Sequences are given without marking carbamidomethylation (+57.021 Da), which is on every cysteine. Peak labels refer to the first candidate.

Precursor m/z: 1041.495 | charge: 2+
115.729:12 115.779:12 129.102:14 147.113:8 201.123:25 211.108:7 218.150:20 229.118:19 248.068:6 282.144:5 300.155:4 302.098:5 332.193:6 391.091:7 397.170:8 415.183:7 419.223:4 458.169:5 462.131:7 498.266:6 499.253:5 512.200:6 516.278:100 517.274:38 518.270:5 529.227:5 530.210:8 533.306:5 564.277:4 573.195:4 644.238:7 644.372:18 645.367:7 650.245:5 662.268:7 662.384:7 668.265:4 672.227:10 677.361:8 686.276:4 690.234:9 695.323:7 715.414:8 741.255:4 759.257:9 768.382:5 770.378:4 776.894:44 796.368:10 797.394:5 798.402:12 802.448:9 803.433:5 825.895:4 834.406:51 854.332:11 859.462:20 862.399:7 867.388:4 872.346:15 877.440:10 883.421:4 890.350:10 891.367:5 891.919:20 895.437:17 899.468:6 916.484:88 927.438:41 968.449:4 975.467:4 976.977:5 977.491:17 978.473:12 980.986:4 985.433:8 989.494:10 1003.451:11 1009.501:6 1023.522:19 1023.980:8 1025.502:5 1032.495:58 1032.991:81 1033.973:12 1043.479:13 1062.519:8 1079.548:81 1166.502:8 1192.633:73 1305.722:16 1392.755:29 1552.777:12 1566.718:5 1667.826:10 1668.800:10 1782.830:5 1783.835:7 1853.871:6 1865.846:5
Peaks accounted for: 147.113 -> y1 +K, 218.150 -> y2 +A, 332.193 -> y3 +N, 419.223 -> y4 +S, 516.278 -> y5 +P, 644.372 -> y6 +K, 715.414 -> y7 +A, 802.448 -> y8 +S, 859.462 -> y9 +G, 916.484 -> y10 +G, 1079.548 -> y11 +Y, 1192.633 -> y12 +L, 1305.722 -> y13 +I, 1392.755 -> y14 +S, 1552.777 -> y15 +C, 776.894 -> y15²⁺, 834.406 -> y16²⁺ +N[Deamidated], 1782.830 -> y17 +D, 891.919 -> y17²⁺, 1853.871 -> y18 +A, 927.438 -> y18²⁺, 976.977 -> y19²⁺ +V, 229.118 -> b2 +EV, 300.155 -> b3 +A, 415.183 -> b4 +D, 530.210 -> b5 +N[Deamidated], 690.234 -> b6 +C, 890.350 -> b8 +SI, 1166.502 -> b10 +LY, 1566.718 -> b15, 968.449 -> b19²⁺, 129.102 -> y1-H2O, 498.266 -> y5-H2O, 499.253 -> y5-NH3, 1062.519 -> y11-NH3, 768.382 -> y15-NH3²⁺, 825.895 -> y16-NH3²⁺, 211.108 -> b2-H2O, 282.144 -> b3-H2O, 397.170 -> b4-H2O, 512.200 -> b5-H2O, 672.227 -> b6-H2O, 759.257 -> b7-H2O, 872.346 -> b8-H2O, 985.433 -> b9-H2O, 867.388 -> b17-NH3²⁺, 201.123 -> a2, 1032.495 -> prec-H2O²⁺, 248.068 -> int. CS, 302.098 -> int. ADN[Deamidated], 391.091 -> int. DN[Deamidated]C, 462.131 -> int. ADN[Deamidated]C, 1032.991 -> prec-H2O²⁺ iso1, 1783.835 -> y17 iso1
Proposed peptide: EVADN[Deamidated]CSILYGGSAKPSNAK [almost certain, 99%]
Modified residues: deamidation on N5
Theoretical neutral mass: 2080.9735 Da
Protein match: Triosephosphate isomerase (tpiA, A0A139LST5)
Location: 201-220
Organism: Bacteroides intestinalis

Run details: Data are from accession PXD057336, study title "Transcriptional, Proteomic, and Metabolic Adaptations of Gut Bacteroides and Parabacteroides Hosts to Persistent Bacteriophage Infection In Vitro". Digestion: trypsin. Mass spectrometer: Orbitrap Exploris 480. Fragmentation method: HCD.